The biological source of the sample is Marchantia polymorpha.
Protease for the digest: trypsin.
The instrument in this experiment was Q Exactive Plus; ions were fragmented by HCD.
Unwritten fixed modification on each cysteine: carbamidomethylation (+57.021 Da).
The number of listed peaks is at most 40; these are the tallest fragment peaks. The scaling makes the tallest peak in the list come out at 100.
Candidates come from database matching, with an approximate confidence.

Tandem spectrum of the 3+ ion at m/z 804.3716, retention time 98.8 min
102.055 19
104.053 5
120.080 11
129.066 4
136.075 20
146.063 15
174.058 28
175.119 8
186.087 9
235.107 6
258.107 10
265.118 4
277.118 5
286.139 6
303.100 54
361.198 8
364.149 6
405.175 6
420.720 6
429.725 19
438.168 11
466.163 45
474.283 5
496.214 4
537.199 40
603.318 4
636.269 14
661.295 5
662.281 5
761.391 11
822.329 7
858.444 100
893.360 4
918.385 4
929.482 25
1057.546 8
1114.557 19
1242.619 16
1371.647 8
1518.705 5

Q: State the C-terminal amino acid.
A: R, arginine.

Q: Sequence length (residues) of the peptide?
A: A total of 22 residues.

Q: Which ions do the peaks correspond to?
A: 102.055: imm E, 104.053: imm M, 120.080: imm F, 129.066: internal GA, 136.075: imm Y, 146.063: a1, 174.058: b1, 175.119: y1, 186.087: internal GQ, 235.107: internal YA, 258.107: internal DAA, 277.118: internal FE, 286.139: internal AVD, 303.100: b2, 361.198: y2, 364.149: internal EYA, 405.175: internal DAAF, 420.720: y7-H2O(2+), 429.725: y7(2+), 438.168: a3, 466.163: b3, 474.283: y3, 537.199: b4, 603.318: y4, 636.269: b5, 761.391: y6, 822.329: b7, 858.444: y7, 893.360: b8, 929.482: y8, 1057.546: y9, 1114.557: y10, 1242.619: y12, 1371.647: y13

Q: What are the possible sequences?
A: [Acetyl]-MEYAVDAAFEGAGQAPGTEIWR
Probability: 0.99

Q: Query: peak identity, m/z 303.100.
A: The signal at m/z 303.100 is annotated b2: the first 2 residues (ME), charge 1+.